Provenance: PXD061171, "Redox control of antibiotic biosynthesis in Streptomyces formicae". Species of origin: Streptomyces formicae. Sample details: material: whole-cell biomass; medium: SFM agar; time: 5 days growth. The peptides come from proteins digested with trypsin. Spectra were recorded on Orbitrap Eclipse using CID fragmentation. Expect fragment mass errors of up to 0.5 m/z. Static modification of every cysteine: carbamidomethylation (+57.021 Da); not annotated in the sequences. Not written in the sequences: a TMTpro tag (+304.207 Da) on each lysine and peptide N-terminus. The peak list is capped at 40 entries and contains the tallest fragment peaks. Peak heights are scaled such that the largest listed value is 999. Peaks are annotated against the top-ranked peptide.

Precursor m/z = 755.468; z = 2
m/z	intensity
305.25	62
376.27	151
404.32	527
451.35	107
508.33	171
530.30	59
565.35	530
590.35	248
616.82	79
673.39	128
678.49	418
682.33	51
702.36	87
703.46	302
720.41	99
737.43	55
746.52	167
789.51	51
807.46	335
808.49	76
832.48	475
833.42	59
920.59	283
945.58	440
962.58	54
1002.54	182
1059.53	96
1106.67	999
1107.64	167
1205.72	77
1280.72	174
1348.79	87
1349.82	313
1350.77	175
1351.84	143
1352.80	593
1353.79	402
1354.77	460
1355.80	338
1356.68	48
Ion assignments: 451.35 y1 +K, 508.33 y2 +G, 565.35 y3 +G, 678.49 y4 +L, 807.46 y5 +E, 920.59 y6 +L, 1106.67 y7 +W, 404.32 b1 +V, 590.35 b2 +W, 703.46 b3 +L, 832.48 b4 +E, 945.58 b5 +L, 1002.54 b6 +G, 1059.53 b7 +G, 789.51 y5-H2O, 376.27 a1, 746.52 precursor-H2O^2+, 808.49 y5 13C, 833.42 b4 13C, 1107.64 y7 13C
Top candidate: VWLELGGK
Probability correct: 99%
Molecular formula: C59[13C]14H118N12[15N]4O17
Backbone bonds with an ion: 7 of 7
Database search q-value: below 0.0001
From protein: Aldehyde dehydrogenase (KY5_2591, A0A291Q7D2)
Taxon: Streptomyces formicae
Neutral mass: 1508.921 Da